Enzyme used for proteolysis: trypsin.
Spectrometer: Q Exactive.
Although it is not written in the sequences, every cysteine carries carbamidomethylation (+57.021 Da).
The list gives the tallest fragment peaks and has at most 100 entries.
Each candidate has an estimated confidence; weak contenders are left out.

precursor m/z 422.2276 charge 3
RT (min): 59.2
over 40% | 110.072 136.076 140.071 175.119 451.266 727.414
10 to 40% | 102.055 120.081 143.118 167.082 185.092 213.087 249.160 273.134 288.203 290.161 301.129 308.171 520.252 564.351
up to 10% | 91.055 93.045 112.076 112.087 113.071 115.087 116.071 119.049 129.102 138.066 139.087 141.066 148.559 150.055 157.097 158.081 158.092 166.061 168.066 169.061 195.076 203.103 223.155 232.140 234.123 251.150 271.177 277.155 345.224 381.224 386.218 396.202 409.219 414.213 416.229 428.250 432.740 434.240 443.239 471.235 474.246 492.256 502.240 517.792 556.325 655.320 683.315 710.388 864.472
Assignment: ETGLHYIYIR
Confidence: 0.99
Chemical formula: C59H89N15O16 | Theoretical neutral mass: 1263.6612 Da | Precursor mass error: -0.2 ppm | Intensity explained: 65% | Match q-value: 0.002 | Order not fixed by the main ion series: E1-T2, G3-L4
Ion assignments: 102.06 [a1], 110.07 [imm. H], 112.09 [imm. R-17], 136.08 [imm. Y], 158.09 [y1-17], 175.12 [y1], 203.10 [a2], 213.09 [b2-18], 223.16 [LH-28 internal], 249.16 [YI-28 internal], 251.15 [LH internal], 271.18 [y2-17], 273.13 [HY-28 internal], 277.16 [YI internal], 288.20 [y2], 301.13 [HY internal], 308.17 [GLH internal], 409.22 [TGLH internal], 414.21 [LHY internal], 432.74 [y6(2+)], 434.24 [y3-17], 451.27 [y3], 471.24 [GLHY internal], 517.79 [y8(2+)], 520.25 [b5-18], 564.35 [y4], 683.32 [b6-18], 710.39 [y5-17], 727.41 [y5], 864.47 [y6]